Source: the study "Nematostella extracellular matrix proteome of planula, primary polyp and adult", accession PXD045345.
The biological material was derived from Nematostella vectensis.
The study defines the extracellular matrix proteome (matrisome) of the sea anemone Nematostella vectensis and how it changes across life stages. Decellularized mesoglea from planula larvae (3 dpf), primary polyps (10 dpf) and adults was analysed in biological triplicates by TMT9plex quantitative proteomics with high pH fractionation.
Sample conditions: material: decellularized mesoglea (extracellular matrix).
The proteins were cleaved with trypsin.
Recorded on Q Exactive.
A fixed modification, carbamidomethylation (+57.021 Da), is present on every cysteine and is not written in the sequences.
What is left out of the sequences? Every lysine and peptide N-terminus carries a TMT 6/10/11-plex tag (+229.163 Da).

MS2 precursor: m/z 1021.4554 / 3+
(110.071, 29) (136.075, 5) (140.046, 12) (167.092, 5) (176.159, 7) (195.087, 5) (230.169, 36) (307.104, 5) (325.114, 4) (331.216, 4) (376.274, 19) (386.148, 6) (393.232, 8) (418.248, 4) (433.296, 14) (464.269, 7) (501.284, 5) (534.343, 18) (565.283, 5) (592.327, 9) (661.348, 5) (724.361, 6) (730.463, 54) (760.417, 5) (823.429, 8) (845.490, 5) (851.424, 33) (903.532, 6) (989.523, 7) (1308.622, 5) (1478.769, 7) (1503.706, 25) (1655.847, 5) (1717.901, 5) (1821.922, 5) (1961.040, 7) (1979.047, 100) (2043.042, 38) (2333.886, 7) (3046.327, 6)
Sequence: YAQCVPCQ[Deamidated]CYGHSDTCDPVTGK
Confidence: uncertain, 55%
Not ruled out: YAQCVPCQCYGHSDTCDPVTGK via the M+1 peak [outside chance, 20%]
Fragment ions for the leading candidate:
| m/z | ion |
|---|---|
| 376.274 | y1 |
| 433.296 | y2 |
| 534.343 | y3 |
| 730.463 | y5 |
| 845.490 | y6 |
| 1308.622 | y10 |
| 393.232 | b1 |
| 464.269 | b2 |
| 592.327 | b3 |
| 851.424 | b5 |
| 823.429 | a5 |
| 110.071 | H immonium |
| 136.075 | Y immonium |
| 230.169 | whole tag |